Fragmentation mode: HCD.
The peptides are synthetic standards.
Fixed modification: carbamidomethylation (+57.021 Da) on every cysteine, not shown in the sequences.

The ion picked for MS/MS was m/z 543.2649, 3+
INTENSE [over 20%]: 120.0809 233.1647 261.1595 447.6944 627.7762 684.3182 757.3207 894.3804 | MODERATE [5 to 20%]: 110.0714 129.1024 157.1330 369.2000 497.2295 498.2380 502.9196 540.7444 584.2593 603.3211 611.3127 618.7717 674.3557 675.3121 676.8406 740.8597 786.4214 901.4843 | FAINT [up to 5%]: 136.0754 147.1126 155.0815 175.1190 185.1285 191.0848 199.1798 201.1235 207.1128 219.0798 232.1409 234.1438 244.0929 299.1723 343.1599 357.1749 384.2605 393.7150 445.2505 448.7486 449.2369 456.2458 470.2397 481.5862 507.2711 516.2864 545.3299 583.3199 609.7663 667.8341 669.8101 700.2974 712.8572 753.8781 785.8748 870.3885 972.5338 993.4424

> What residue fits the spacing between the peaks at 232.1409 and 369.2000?
The separation is 137.0591, consistent with histidine (H) at residue mass 137.0589.

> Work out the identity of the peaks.
175.1190: y1 +R, 232.1409: y2 +G, 369.2000: y3 +H, 498.2380: y4 +E, 700.2974: y6 +SD, 757.3207: y7 +G, 894.3804: y8 +H, 447.6944: y8++, 993.4424: y9 +V, 497.2295: y9++, 540.7444: y10++ +S, 584.2593: y11++ +S, 627.7762: y12++ +S, 684.3182: y13++ +I, 740.8597: y14++ +L, 261.1595: b2 +FL, 618.7717: y12-H2O++, 675.3121: y13-H2O++, 233.1647: a2, 201.1235: int IS, 110.0714: H immonium, 120.0809: F immonium

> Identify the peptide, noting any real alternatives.
1. FLISSSVHGSDEHGR [0.99]

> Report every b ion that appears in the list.
b2.

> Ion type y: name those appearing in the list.
y1, y2, y3, y4, y6, y7, y8, y9, y10, y11, y12, y13 and y14.